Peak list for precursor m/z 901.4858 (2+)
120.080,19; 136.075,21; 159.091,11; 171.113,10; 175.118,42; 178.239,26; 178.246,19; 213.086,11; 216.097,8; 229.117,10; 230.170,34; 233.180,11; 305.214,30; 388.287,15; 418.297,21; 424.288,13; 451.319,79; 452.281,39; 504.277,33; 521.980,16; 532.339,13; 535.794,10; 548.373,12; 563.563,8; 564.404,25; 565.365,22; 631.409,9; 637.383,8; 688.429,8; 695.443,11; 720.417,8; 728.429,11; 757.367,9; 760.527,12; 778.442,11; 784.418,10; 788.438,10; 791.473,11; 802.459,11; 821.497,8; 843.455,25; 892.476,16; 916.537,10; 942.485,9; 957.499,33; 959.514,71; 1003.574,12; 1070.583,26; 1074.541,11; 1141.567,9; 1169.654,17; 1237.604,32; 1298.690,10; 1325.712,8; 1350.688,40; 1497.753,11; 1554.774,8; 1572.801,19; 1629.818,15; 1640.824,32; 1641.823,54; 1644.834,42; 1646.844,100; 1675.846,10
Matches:
  (+304.21)-FLYDNLVESLER, probability 0.99
Chemical formula: C76[13C]7H129N17[15N]2O25 | Calculated mass: 1800.9583 Da | Intensity explained: 40% | Bonds covered: 9 of 11 | Protein: Helicase ARIP4 (RAD54L2, Q9Y4B4) | Protein's organism: Homo sapiens | Neutral mass: 1800.957 Da | Order taken from the database: S9-E11
Assigned peaks: 959.51 (y(8)), 175.12 (y(1)), 1350.69 (y(11)), 452.28 (b(1)), 957.50 (b(5)), 504.28 (y(4)), 1237.60 (y(10)), 305.21 (cleaved tag), 1070.58 (b(6)), 843.46 (b(4)), 565.37 (b(2)), 136.08 (imm(Y)), 120.08 (imm(F)), 1169.65 (b(7)), 892.48 (p-H2O^2), 424.29 (a(1)), 1074.54 (y(9)), 728.43 (b(3)), 1298.69 (b(8)), 942.49 (y(8)-NH3)

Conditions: The analysed material came from Homo sapiens. Digestion: trypsin. Run on Orbitrap Fusion Lumos, fragmented with HCD.